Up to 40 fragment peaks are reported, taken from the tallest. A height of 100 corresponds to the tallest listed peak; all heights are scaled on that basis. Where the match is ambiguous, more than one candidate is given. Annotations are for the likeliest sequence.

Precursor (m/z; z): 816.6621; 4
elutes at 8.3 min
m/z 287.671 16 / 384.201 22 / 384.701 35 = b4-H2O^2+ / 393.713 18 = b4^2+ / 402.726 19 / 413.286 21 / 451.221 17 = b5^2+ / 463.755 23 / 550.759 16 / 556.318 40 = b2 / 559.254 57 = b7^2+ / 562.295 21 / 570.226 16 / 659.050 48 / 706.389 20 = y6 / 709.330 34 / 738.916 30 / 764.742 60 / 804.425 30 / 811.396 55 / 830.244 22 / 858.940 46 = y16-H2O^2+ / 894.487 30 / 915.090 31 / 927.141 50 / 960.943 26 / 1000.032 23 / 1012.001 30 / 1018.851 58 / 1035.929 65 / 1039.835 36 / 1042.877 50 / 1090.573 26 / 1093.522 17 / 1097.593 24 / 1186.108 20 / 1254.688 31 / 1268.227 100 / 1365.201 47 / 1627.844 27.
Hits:
  [TMTpro]-NHTEDESLEGIQPPVGEHGLNTPFSVR, 60%
  something unlisted, 40%
Neutral mass: 3262.619 Da

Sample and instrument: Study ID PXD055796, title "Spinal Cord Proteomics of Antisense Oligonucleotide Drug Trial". Taxonomy: Homo sapiens. Experimental condition: run type: fraction series; material: spinal cord tissue; extract: high-pH reversed-phase peptide fraction; fraction: 56. Digestion of the proteins employed trypsin. Acquisition details: instrument Orbitrap Astral, fragmentation HCD.